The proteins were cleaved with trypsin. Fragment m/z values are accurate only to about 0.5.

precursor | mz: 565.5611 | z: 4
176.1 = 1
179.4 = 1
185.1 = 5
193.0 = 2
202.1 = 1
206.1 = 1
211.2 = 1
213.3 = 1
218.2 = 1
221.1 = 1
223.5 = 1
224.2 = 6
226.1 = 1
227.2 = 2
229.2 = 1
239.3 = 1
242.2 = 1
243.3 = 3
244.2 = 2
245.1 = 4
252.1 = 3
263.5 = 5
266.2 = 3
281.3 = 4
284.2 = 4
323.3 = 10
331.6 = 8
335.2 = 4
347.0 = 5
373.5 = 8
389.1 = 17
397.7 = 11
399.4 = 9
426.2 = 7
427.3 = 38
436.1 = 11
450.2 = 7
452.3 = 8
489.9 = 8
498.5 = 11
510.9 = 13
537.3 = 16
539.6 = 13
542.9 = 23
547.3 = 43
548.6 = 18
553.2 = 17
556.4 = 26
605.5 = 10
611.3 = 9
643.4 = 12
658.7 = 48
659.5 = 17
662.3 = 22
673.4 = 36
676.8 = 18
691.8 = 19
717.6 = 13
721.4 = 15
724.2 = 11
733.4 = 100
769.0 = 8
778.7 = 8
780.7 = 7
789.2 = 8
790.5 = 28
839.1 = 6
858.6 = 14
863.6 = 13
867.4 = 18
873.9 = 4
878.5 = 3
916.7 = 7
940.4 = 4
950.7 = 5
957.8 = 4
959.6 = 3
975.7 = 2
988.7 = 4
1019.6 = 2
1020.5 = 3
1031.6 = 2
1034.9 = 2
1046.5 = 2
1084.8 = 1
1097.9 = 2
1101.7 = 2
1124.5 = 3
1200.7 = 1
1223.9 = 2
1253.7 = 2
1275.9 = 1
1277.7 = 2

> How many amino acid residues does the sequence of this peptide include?
The peptide is 19 residues long.

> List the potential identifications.
SK(+8)YEPLFDK(+8)VELPNGVELR(+10), probability 99%

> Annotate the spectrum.
185.1 y1; 427.3 y3; 397.7 y7^2; 224.2 b2; 1124.5 b9; 676.8 b11^2; 733.4 b12^2; 839.1 b14^2; 867.4 b15^2; 863.6 y15-H2O^2; 858.6 b15-H2O^2